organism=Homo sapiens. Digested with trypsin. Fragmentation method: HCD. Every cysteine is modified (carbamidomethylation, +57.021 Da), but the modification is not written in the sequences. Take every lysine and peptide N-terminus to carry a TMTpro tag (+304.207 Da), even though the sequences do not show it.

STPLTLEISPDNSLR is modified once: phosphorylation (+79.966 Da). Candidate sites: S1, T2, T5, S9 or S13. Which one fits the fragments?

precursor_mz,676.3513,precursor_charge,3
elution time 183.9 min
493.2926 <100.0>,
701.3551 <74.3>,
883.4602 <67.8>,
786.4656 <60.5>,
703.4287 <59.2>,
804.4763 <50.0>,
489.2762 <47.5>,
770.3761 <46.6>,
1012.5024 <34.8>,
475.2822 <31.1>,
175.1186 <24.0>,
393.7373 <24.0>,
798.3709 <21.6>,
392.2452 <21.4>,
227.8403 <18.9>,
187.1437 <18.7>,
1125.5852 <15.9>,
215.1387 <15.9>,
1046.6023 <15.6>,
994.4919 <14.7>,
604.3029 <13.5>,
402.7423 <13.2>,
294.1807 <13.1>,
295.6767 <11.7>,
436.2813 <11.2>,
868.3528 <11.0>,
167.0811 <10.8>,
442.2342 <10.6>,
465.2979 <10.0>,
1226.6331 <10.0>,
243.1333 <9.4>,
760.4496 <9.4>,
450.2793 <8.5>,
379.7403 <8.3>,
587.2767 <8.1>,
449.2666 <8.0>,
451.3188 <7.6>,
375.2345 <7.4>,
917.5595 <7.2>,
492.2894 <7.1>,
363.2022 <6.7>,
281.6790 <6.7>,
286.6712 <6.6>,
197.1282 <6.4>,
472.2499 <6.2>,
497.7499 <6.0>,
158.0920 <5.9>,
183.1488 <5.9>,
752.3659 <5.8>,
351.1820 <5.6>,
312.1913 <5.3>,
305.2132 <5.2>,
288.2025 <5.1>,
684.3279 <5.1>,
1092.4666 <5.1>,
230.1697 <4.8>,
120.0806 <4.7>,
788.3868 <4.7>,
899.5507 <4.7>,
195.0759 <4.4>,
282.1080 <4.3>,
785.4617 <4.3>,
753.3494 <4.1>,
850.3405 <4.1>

Position of the modification: S9. Written out: STPLTLEIS(+79.97)PDNSLR. A modification at S9 accounts for b5 at 804.4763, y7 at 868.3528 and b7 at 1046.6023, whereas one at T5 does not. What is seen for y4 at 489.2762, y5 at 604.3029 and y6 at 701.3551 fits S9 and does not fit S13. Ion(s) b2 at 493.2926, b4 at 703.4287 and b5 at 804.4763: match for S9, no match for T2.

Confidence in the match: 0.99
Interpreted peaks: y1 (175.12), y2 (288.20), y3 (375.23), y4 (489.28), y5 (604.30), y6 (701.36), y6 2+ (351.18), y7 (868.35), b1 (392.25), b2 (493.29), b4 (703.43), b5 (804.48), b6 (917.56), b7 (1046.60), y1-NH3 (158.09), y4-NH3 (472.25), y5-NH3 (587.28), y6-NH3 (684.33), y7-H3PO4 (770.38), y7-H2O (850.34), y8-H3PO4 (883.46), y8-H3PO4 2+ (442.23), y9-H3PO4 (1012.50), y9-H2O (1092.47), y10-H3PO4 (1125.59), y11-H3PO4 (1226.63), b2-H2O (475.28), b5-H2O (786.47), b6-H2O (899.55), a2 (465.30), int. LT-CO (187.14), int. LT-H2O (197.13), int. LT (215.14), int. LE (243.13), int. TPL-H2O (294.18), int. TPL (312.19), tag ion (305.21)